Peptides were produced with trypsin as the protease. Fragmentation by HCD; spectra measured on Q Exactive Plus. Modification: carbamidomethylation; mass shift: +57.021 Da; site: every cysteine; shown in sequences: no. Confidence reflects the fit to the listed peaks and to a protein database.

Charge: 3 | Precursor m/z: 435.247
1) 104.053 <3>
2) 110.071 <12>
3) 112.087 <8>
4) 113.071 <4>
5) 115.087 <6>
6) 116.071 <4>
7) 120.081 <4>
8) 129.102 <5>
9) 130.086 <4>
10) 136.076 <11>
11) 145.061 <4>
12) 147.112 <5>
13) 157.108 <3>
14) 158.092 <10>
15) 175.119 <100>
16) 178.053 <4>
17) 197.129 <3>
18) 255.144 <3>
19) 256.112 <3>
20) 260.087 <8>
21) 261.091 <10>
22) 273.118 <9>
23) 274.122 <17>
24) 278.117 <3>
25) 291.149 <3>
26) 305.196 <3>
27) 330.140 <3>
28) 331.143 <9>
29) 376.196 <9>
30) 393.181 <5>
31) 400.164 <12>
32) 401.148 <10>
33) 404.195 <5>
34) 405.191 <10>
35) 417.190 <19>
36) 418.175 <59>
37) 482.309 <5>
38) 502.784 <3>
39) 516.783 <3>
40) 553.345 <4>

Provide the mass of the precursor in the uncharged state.
1302.719 Da, from (m/z − 1.00728) × 3.

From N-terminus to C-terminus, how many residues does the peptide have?
A total of 11 residues.

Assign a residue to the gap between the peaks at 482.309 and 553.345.
Observed 71.036, residue mass 71.037, matched to alanine (A).

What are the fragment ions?
- y1+, 175.119
- y4+, 482.309
- y5+, 553.345
- b2++, 157.108
- b6++, 376.196
- b9++, 516.783
- y1-NH3+, 158.092
- y2-NH3+, 255.144
- immonium R-NH3, 112.087

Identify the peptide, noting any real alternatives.
- RRPPEDAPLPR (high)

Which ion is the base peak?
You are looking at y1+ at m/z 175.119, which corresponds to the last residue (R), charge 1+.

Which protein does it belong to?
Immunoglobulin-like domain-containing receptor 2 (Ildr2, B5TVM2), residues 517 to 527.

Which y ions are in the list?
y1, y4 and y5.

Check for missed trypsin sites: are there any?
1 in total, after R1.